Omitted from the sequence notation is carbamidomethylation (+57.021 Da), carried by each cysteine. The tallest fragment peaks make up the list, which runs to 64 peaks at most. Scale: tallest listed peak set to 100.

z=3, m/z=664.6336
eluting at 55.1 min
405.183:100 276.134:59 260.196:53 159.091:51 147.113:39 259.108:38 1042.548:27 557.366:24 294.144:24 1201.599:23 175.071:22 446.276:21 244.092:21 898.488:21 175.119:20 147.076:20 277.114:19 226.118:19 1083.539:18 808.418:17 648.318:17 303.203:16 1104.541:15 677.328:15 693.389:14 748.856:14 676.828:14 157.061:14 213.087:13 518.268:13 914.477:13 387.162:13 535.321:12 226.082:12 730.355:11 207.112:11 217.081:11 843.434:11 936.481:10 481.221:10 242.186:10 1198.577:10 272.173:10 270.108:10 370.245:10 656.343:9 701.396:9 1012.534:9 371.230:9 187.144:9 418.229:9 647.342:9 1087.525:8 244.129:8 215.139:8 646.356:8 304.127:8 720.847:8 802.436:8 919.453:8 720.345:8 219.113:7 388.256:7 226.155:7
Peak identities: a2 = 147.076, y1 = 147.113, b2-H2O = 157.061, b2 = 175.071, b3-H2O = 244.092, internal-GPD = 270.108, y3 = 303.203, y4 = 418.229, y11 2+ = 648.318, y12 2+ = 676.828, y12 2+ M+1 = 677.328, y6 = 693.389, y13 2+ = 720.345, y13 2+ M+1 = 720.847, y14 2+ = 748.856, y7 = 808.418, y8-NH3 = 919.453, y8 = 936.481, y9 = 1083.539, y10 = 1198.577
Candidates, best first:
* SSSSFGSGPDFQDFKDGVK	90%
Modified residues: none
Monoisotopic mass: 1990.8908 Da
Mass error: -6.0 ppm
Cleavages seen: 13 of 18
Observed mass: 1990.879 Da
Order not shown by the fragments: S3-F5, F14-K15, G17-V18

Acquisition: Sampled organism(s): Dreissena polymorpha. Protease used: trypsin. Which instrument? Q Exactive.